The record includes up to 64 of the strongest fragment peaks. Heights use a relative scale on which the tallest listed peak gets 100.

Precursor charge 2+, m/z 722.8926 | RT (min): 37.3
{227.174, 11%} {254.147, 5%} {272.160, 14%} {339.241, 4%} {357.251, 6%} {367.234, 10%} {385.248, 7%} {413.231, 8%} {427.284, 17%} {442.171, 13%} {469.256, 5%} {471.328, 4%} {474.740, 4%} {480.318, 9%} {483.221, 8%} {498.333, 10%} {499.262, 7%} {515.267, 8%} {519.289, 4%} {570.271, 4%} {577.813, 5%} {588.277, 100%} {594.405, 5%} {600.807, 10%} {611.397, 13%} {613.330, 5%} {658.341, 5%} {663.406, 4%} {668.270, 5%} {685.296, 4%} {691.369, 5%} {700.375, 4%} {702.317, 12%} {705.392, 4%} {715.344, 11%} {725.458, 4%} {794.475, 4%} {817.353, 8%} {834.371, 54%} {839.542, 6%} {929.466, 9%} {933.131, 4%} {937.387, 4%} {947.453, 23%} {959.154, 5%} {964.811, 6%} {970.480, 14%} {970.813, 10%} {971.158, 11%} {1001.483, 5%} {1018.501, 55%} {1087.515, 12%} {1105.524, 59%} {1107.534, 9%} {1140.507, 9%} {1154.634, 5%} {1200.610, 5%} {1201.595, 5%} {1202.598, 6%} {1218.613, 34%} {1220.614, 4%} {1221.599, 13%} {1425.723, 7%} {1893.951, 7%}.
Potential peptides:
- LLLSAINNW[Oxidation]EQK (confidence 0.65)
Precursor neutral mass: 1443.771 Da
Annotation:
{227.174, 11%}[b2] {254.147, 5%}[int. LSA-H2O] {272.160, 14%}[int. LSA] {339.241, 4%}[unknown] {357.251, 6%}[unknown] {367.234, 10%}[unknown] {385.248, 7%}[unknown] {413.231, 8%}[unknown] {427.284, 17%}[b4] {442.171, 13%}[unknown] {469.256, 5%}[unknown] {471.328, 4%}[unknown] {474.740, 4%}[unknown] {480.318, 9%}[b5-H2O] {483.221, 8%}[unknown] {498.333, 10%}[b5] {499.262, 7%}[unknown] {515.267, 8%}[unknown] {519.289, 4%}[unknown] {570.271, 4%}[unknown] {577.813, 5%}[unknown] {588.277, 100%}[y4-H2O] {594.405, 5%}[unknown] {600.807, 10%}[y10-H2O²⁺] {611.397, 13%}[unknown] {613.330, 5%}[unknown] {658.341, 5%}[unknown] {663.406, 4%}[unknown] {668.270, 5%}[unknown] {685.296, 4%}[unknown] {691.369, 5%}[unknown] {700.375, 4%}[unknown] {702.317, 12%}[y5-H2O] {705.392, 4%}[unknown] {715.344, 11%}[unknown] {725.458, 4%}[b7] {794.475, 4%}[unknown] {817.353, 8%}[y6-NH3] {834.371, 54%}[y6] {839.542, 6%}[unknown] {929.466, 9%}[y7-H2O] {933.131, 4%}[unknown] {937.387, 4%}[unknown] {947.453, 23%}[y7] {959.154, 5%}[unknown] {964.811, 6%}[unknown] {970.480, 14%}[unknown] {970.813, 10%}[unknown] {971.158, 11%}[unknown] {1001.483, 5%}[y8-NH3] {1018.501, 55%}[y8] {1087.515, 12%}[y9-H2O] {1105.524, 59%}[y9] {1107.534, 9%}[unknown] {1140.507, 9%}[unknown] {1154.634, 5%}[unknown] {1200.610, 5%}[y10-H2O] {1201.595, 5%}[y10-NH3] {1202.598, 6%}[y10-NH3 M+1] {1218.613, 34%}[y10] {1220.614, 4%}[unknown] {1221.599, 13%}[unknown] {1425.723, 7%}[unknown] {1893.951, 7%}[unknown].

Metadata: The sample was taken from Flavobacterium johnsoniae. The enzyme used for digestion was trypsin. What were the spectra measured on? timsTOF Pro.